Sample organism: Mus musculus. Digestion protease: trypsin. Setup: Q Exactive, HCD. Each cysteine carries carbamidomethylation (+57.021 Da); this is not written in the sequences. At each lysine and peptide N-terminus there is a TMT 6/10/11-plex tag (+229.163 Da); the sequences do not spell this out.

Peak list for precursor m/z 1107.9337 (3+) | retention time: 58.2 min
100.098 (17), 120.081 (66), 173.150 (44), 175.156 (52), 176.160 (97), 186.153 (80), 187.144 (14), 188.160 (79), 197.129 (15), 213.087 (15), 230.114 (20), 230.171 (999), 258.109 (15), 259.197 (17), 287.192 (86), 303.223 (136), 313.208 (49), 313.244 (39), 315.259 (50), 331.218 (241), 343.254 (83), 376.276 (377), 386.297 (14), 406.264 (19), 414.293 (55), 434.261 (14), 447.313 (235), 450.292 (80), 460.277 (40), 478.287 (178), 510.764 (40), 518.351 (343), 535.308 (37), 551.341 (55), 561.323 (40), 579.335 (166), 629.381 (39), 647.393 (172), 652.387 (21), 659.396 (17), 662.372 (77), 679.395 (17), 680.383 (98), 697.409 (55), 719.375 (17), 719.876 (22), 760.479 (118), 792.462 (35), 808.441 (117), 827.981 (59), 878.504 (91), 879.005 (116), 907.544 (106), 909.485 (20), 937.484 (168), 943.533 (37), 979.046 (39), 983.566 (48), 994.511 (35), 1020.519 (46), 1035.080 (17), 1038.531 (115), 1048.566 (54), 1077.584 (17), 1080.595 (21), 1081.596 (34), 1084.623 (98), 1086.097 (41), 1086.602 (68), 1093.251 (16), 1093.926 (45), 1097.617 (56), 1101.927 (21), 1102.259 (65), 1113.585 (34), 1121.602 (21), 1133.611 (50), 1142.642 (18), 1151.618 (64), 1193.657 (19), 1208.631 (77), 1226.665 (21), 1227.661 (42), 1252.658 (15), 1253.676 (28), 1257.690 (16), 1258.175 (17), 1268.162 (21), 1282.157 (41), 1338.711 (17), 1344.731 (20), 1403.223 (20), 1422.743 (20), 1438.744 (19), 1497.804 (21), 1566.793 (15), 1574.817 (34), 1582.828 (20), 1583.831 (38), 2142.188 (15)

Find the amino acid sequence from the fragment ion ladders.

The precursor's neutral mass is 3320.779 Da, given m/z 1107.9337 and charge 3+.

The y series is read from the C-terminus and starts from water plus a proton (19.018):
y1 376.276: +357.258 = K(+229.16)
y2 447.313: +71.037 = A
y3 518.351: +71.038 = A
y4 647.393: +129.042 = E
y5 760.479: +113.086 = L/I
y6 907.544: +147.065 = F
y7 1097.617: +190.073 = W(+3.99)
y8 1226.665: +129.048 = E
From the last y ion to the whole peptide (MH+): 2095.12 = a gap that this step does not resolve

The b series is read from the N-terminus and starts from a proton (1.007):
b1 331.218: +330.211 = T with the terminal +229.16
b2 478.287: +147.069 = F
b3 579.335: +101.048 = T
b4 680.383: +101.048 = T
b5 808.441: +128.058 = Q
b6 937.484: +129.043 = E
b7 1038.531: +101.047 = T
b8 1151.618: +113.087 = L/I
b9 1252.658: +101.040 = T
b? 1566.793: +314.135 = a mass that would fit Q + W

Given the precursor mass, the b ion at 1566.793 and the y ion at 1226.665 break bonds that are 529.34 apart: a gap that this step does not resolve

The steps fix TFTTQETLT<314.135><529.34>EW[Trp->Kynurenin]FLEAAK, where a mass stands for residues that they leave open. Mass does not tell L from I, so L stands for either.

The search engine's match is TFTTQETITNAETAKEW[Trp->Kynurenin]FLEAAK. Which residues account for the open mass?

314.135 Da is NAE, whose residues add up to 314.123.
529.34 Da is TAK[TMT6plex], whose residues add up to 529.343.
Calculated mass 3320.775 Da; observed 3320.779 Da.

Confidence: high
Annotated peaks: {"120.081": "immonium F", "230.114": "TQ internal", "230.171": "tag ion", "258.109": "QE internal", "303.223": "a1", "331.218": "b1", "376.276": "y1", "447.313": "y2", "450.292": "a2", "460.277": "b2-H2O", "478.287": "b2", "518.351": "y3", "551.341": "a3", "561.323": "b3-H2O", "579.335": "b3", "629.381": "y4-H2O", "647.393": "y4", "652.387": "a4", "659.396": "ETAK internal", "662.372": "b4-H2O", "680.383": "b4", "760.479": "y5", "792.462": "y9++", "808.441": "b5", "827.981": "y10++", "878.504": "y11++", "879.005": "y11++ iso1", "907.544": "y6", "909.485": "a6", "937.484": "b6", "1020.519": "b7-H2O", "1038.531": "b7", "1048.566": "b15++", "1077.584": "y15-NH3++", "1080.595": "y7-NH3", "1086.097": "y15++", "1086.602": "y15++ iso1", "1097.617": "y7", "1101.927": "parent-H2O+++", "1102.259": "parent-NH3+++", "1133.611": "b8-H2O", "1142.642": "y16++", "1151.618": "b8", "1226.665": "y8", "1252.658": "b9", "1257.690": "y18++", "1422.743": "y21++", "1566.793": "b12"}